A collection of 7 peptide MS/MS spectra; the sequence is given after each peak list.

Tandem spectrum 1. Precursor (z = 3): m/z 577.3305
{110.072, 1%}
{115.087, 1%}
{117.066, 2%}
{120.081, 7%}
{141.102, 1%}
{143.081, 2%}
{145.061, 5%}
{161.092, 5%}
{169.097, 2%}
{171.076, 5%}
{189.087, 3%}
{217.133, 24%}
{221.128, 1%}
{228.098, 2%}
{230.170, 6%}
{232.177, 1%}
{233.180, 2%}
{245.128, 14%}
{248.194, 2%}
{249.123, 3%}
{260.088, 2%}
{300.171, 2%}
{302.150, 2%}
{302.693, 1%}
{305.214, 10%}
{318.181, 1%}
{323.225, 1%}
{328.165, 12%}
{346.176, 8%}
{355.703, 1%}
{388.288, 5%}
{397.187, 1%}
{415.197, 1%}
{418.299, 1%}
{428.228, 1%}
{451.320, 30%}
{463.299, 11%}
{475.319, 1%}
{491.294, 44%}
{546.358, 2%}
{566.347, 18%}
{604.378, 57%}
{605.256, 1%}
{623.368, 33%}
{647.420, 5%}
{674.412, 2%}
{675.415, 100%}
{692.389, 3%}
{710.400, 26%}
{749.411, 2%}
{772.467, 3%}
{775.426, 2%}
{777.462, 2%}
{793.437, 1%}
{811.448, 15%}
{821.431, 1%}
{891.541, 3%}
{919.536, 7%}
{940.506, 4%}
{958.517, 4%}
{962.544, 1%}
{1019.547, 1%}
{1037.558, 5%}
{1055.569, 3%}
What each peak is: 451.32 (y1 +K(tmtpro)), 566.35 (y2 +D), 623.37 (y3 +G), 710.40 (y4 +S), 355.70 (y4++), 811.45 (y5 +T), 958.52 (y6 +F), 1055.57 (y7 +P), 491.29 (b1 +(tmtpro)-W), 604.38 (b2 +I), 675.42 (b3 +A), 772.47 (b4 +P), 919.54 (b5 +F), 692.39 (y4-H2O), 793.44 (y5-H2O), 940.51 (y6-H2O), 1037.56 (y7-H2O), 463.30 (a1), 647.42 (a3), 891.54 (a5), 117.07 (internal-SG-CO), 141.10 (internal-AP-CO), 145.06 (internal-SG), 161.09 (internal-TS-CO), 169.10 (internal-AP), 171.08 (internal-TS-H2O), 189.09 (internal-TS), 217.13 (internal-PF-CO), 221.13 (internal-FT-CO), 245.13 (internal-PF), 249.12 (internal-FT), 260.09 (internal-SGD), 328.17 (internal-PFT-H2O), 346.18 (internal-PFT), 605.26 (internal-PFTSGD), 120.08 (F immonium), 305.21 (whole tag)
What it could be:
1) (tmtpro)-WIAPFTSGDK(tmtpro) (almost certain)

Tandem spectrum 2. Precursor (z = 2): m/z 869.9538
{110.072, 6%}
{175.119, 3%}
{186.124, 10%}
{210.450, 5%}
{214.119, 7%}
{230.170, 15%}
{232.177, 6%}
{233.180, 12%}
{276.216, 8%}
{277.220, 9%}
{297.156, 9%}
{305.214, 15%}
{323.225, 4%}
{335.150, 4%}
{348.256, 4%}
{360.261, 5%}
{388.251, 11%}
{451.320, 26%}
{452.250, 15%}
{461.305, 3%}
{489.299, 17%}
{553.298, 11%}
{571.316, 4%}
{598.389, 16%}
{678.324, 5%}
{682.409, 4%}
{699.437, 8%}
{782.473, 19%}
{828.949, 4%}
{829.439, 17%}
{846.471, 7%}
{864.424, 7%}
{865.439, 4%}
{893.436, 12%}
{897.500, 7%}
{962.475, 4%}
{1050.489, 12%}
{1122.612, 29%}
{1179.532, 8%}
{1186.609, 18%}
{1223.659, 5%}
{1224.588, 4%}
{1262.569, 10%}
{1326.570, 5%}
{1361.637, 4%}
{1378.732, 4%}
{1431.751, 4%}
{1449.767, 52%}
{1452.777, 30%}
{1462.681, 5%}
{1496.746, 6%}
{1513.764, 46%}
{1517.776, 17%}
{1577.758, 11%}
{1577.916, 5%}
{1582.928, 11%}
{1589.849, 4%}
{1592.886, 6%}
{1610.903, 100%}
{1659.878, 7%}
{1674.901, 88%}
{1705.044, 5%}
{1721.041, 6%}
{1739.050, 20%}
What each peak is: 451.32 (y1 +K(tmtpro)), 598.39 (y2 +F), 699.44 (y3 +T), 846.47 (y4 +M(ox)), 1186.61 (y7 +PQD), 452.25 (b1 +(tmtpro)-M(ox)), 553.30 (b2 +T), 893.44 (b5 +PQD), 682.41 (y3-NH3), 782.47 (y4-CH4SO), 829.44 (y4-NH3), 897.50 (y5-CH4SO), 1122.61 (y7-CH4SO), 1223.66 (y8-CH4SO), 489.30 (b2-CH4SO), 1224.59 (b8-CH4SO), 865.44 (a5), 305.21 (whole tag)
What it could be:
1) (tmtpro)-M(ox)TPQDM(ox)TFK(tmtpro) (almost certain)

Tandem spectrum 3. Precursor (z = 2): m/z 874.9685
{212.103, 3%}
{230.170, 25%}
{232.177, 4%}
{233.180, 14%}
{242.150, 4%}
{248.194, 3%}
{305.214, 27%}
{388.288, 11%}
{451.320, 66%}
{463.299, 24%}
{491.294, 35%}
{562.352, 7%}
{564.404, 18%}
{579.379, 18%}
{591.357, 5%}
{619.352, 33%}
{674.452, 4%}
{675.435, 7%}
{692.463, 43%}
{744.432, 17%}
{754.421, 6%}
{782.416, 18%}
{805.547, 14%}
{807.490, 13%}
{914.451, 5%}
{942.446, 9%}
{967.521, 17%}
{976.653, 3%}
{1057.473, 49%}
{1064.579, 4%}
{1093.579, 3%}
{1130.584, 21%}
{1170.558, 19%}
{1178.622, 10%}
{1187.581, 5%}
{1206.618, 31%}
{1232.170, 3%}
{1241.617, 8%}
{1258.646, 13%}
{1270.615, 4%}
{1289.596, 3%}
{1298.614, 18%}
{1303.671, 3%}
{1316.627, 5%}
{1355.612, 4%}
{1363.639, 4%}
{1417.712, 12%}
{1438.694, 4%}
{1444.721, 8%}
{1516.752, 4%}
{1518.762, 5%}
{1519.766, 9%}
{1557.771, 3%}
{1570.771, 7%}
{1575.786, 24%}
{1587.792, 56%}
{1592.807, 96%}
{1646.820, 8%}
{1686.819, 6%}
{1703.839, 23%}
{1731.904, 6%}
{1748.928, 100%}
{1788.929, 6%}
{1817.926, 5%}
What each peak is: 451.32 (y1 +K(tmtpro)), 579.38 (y2 +Q), 692.46 (y3 +L), 807.49 (y4 +D), 967.52 (y5 +C(cam)), 1130.58 (y6 +Y), 1258.65 (y7 +Q), 491.29 (b1 +(tmtpro)-W), 619.35 (b2 +Q), 782.42 (b3 +Y), 942.45 (b4 +C(cam)), 1057.47 (b5 +D), 1170.56 (b6 +L), 1298.61 (b7 +Q), 562.35 (y2-NH3), 674.45 (y3-H2O), 675.44 (y3-NH3), 1241.62 (y7-NH3), 463.30 (a1), 591.36 (a2), 754.42 (a3), 914.45 (a4), 1270.62 (a7), 1748.93 (p), 242.15 (internal-LQ), 305.21 (whole tag)
What it could be:
1) (tmtpro)-WQYC(cam)DLQK(tmtpro) (almost certain)

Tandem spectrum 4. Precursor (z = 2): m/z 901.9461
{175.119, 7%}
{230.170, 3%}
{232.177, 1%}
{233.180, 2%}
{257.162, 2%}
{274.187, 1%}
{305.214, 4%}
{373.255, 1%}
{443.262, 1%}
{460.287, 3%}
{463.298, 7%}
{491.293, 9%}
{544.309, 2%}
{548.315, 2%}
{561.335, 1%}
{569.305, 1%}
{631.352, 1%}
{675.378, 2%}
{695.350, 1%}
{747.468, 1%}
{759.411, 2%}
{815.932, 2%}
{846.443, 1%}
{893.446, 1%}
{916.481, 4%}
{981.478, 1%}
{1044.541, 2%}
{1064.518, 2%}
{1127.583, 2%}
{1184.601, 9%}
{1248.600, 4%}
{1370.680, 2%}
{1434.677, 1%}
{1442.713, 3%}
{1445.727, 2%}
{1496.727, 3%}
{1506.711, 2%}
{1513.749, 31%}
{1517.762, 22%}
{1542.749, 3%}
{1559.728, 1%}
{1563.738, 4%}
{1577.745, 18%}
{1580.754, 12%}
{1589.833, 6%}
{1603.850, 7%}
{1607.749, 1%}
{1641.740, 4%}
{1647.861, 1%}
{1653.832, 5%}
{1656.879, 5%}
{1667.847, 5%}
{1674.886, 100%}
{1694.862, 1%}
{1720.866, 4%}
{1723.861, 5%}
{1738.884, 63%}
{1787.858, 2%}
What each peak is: 175.12 (y1 +R), 274.19 (y2 +V), 373.26 (y3 +V), 460.29 (y4 +S), 561.34 (y5 +T), 675.38 (y6 +N), 893.45 (y8 +AM(ox)), 491.29 (b1 +(tmtpro)-W), 548.32 (b2 +G), 695.35 (b3 +M(ox)), 981.48 (b6 +QSA), 257.16 (y2-NH3), 443.26 (y4-NH3), 544.31 (y5-NH3), 916.48 (y9-CH4SO), 1044.54 (y10-CH4SO), 1248.60 (y12-CH4SO), 631.35 (b3-CH4SO), 759.41 (b4-CH4SO), 846.44 (b5-CH4SO), 1064.52 (b7-CH4SO), 463.30 (a1), 305.21 (whole tag)
What it could be:
1) (tmtpro)-WGM(ox)QSAM(ox)NTSVVR (highly likely)

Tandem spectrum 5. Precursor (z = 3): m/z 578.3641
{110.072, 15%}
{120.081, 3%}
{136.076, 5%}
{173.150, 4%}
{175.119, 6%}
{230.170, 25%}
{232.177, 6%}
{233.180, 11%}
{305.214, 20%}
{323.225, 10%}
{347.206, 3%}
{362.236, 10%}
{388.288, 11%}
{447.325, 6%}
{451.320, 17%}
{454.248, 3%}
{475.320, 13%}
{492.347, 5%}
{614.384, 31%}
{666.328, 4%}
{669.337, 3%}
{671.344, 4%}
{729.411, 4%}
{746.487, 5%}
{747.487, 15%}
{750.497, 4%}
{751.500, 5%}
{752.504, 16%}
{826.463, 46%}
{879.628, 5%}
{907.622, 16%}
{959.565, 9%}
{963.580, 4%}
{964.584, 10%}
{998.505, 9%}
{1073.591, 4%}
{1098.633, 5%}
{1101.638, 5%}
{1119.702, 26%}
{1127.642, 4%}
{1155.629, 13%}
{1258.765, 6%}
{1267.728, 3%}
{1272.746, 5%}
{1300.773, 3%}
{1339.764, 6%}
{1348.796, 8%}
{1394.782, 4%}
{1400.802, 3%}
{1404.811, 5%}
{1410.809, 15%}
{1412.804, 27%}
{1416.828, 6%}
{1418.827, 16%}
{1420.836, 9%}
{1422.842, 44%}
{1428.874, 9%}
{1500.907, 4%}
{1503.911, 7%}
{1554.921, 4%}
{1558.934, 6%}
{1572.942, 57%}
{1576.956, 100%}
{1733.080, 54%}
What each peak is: 451.32 (y1 +K(tmtpro)), 614.38 (y2 +Y), 729.41 (y3 +D), 826.46 (y4 +P), 1258.77 (y5 +K(tmtpro)), 362.24 (b1 +(tmtpro)-G), 475.32 (b2 +I), 907.62 (b3 +K(tmtpro)), 1119.70 (b5 +PD), 447.33 (a2), 879.63 (a3), 1733.08 (p), 136.08 (Y immonium), 305.21 (whole tag)
What it could be:
1) (tmtpro)-GIK(tmtpro)PDYK(tmtpro) (almost certain)

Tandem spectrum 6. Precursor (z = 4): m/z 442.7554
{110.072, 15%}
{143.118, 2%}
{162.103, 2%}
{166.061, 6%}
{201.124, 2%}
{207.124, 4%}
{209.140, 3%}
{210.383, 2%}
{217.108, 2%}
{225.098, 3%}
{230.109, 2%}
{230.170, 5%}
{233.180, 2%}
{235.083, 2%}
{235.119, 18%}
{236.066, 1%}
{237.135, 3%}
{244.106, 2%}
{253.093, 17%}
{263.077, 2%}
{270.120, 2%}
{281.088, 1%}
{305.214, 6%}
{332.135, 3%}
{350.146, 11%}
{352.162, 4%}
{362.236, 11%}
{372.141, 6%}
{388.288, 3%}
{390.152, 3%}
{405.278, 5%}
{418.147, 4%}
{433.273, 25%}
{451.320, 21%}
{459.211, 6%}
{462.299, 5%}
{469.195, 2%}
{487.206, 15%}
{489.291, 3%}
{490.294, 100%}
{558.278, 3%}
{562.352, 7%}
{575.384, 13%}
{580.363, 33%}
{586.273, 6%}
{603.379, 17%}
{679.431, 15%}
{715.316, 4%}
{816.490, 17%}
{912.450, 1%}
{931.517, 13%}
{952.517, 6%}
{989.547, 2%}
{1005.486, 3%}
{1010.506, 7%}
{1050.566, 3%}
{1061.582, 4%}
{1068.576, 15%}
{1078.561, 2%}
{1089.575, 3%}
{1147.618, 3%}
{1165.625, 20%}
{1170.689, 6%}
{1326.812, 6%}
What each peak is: 451.32 (y1 +K(tmtpro)), 580.36 (y2 +E), 679.43 (y3 +V), 816.49 (y4 +H), 931.52 (y5 +D), 1068.58 (y6 +H), 1165.63 (y7 +P), 362.24 (b1 +(tmtpro)-G), 433.27 (b2 +A), 490.29 (b3 +G), 603.38 (b4 +I), 952.52 (b7 +PHD), 1089.58 (b8 +H), 562.35 (y2-H2O), 1050.57 (y6-H2O), 1147.62 (y7-H2O), 405.28 (a2), 462.30 (a3), 575.38 (a4), 1061.58 (a8), 207.12 (internal-PH-CO), 209.14 (internal-HV-CO), 225.10 (internal-HD-CO), 235.12 (internal-PH), 237.14 (internal-HV), 253.09 (internal-HD), 350.15 (internal-PHD), 352.16 (internal-DHV), 390.15 (internal-HDH), 487.21 (internal-PHDH), 586.27 (internal-PHDHV), 715.32 (internal-PHDHVE), 110.07 (H immonium), 305.21 (whole tag)
What it could be:
1) (tmtpro)-GAGIPHDHVEK(tmtpro) (almost certain)

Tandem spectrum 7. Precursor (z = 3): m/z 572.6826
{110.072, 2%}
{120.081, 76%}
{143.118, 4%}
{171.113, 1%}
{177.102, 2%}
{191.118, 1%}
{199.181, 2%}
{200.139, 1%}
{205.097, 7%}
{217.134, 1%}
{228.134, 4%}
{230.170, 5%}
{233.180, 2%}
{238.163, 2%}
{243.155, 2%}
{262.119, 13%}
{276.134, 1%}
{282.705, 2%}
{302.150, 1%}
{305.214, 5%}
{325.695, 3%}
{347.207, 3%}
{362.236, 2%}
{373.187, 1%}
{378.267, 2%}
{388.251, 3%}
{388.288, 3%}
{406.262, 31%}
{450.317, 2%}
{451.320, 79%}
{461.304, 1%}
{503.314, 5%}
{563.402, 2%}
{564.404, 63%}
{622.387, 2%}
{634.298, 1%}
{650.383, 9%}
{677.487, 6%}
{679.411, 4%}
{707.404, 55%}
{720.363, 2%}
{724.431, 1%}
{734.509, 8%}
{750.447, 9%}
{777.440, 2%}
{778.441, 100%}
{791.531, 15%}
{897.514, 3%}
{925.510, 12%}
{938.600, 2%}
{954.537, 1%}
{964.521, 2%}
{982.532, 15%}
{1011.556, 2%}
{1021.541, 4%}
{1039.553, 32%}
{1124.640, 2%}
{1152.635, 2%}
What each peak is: 451.32 (y1 +K(tmtpro)), 564.40 (y2 +L), 282.71 (y2++), 677.49 (y3 +L), 734.51 (y4 +G), 791.53 (y5 +G), 938.60 (y6 +F), 406.26 (b1 +(tmtpro)-T), 503.31 (b2 +P), 650.38 (b3 +F), 707.40 (b4 +G), 778.44 (b5 +A), 925.51 (b6 +F), 982.53 (b7 +G), 1039.55 (b8 +G), 1152.64 (b9 +L), 964.52 (b7-H2O), 1021.54 (b8-H2O), 378.27 (a1), 622.39 (a3), 679.41 (a4), 750.45 (a5), 897.51 (a6), 954.54 (a7), 1011.56 (a8), 1124.64 (a9), 143.12 (internal-GL-CO), 171.11 (internal-GL), 177.10 (internal-FG-CO), 205.10 (internal-FG), 228.13 (internal-GGL), 262.12 (internal-FGG), 276.13 (internal-FGA), 302.15 (internal-PFG), 373.19 (internal-PFGA), 120.08 (F immonium), 305.21 (whole tag)
What it could be:
1) (tmtpro)-TPFGAFGGLLK(tmtpro) (almost certain)

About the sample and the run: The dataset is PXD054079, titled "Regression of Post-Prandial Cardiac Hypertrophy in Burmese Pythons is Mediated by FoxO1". The sample was sourced from Python bivittatus. Proteins were subjected to digestion with trypsin. The measurements were made on Q Exactive HF-X. These are deconvoluted peaks, so an ion of higher charge, the precursor included, can appear at its 1+ m/z.